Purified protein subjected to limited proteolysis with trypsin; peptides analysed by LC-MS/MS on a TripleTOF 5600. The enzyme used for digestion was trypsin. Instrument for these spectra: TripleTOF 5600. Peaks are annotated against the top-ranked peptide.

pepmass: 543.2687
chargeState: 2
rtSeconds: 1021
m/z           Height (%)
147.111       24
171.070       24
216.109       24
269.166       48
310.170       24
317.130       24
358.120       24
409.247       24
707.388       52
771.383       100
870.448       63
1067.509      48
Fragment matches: 771.38 = y6, 870.45 = y7, 147.11 = y1, 409.25 = y3
Best match: NTVSQM(+15.99)VYK [99%]
Calculated monoisotopic mass: 1084.5223 Da | Precursor error: +0.5 ppm | Share of listed intensity explained: 44% | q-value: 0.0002 | From protein: RNA-binding protein Hfq (hfq, P0A6X5) | Location: 48-56 | Taxon: Escherichia coli